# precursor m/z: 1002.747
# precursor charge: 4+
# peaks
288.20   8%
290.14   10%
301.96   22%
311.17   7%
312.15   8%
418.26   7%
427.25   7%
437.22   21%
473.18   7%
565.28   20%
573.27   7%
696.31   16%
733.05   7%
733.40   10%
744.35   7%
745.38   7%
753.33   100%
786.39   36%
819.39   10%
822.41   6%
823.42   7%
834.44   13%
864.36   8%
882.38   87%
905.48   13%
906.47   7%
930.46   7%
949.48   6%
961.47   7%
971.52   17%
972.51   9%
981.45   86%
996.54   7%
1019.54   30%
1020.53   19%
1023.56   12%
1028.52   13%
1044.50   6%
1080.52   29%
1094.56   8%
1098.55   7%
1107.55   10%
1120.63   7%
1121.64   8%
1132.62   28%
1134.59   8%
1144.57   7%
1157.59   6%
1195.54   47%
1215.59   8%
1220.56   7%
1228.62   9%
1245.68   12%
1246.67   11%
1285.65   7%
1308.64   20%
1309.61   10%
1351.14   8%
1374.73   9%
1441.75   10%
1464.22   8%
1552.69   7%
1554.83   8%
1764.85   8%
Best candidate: LIAEAMDKVGKEGVITVEDGTGLEDELDVVEGMQFDR, probability 75% / LIAEAMDKVGKEGVITVEDGTGLQDELDVVEGMQFDR picked at isotope +1, probability 20%
Different peptides fit this precursor.
Neutral mass: 4006.959 Da
Peaks accounted for (top candidate): 290.14 [y(2)], 427.25 [b(4)], 437.22 [y(3)], 473.18 [internal DELD], 565.28 [y(4)], 696.31 [y(5)], 744.35 [b(7)], 753.33 [y(6)], 864.36 [y(7)-H2O], 882.38 [y(7)], 971.52 [b(9)], 981.45 [y(8)], 1019.54 [b(20)-H2O++], 1028.52 [b(20)++], 1080.52 [y(9)], 1098.55 [b(22)-H2O++], 1107.55 [b(22)++], 1195.54 [y(10)], 1228.62 [b(24)++], 1308.64 [y(11)], 1441.75 [b(14)], 1552.69 [y(13)], 1554.83 [b(15)]

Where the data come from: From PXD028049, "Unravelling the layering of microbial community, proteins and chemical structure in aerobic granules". Recorded for this sample: organism: microbial community (aerobic granular sludge); extract: cation exchange resin layer extraction, protein. Protease for the digest: trypsin. What were the spectra measured on? Q Exactive HF.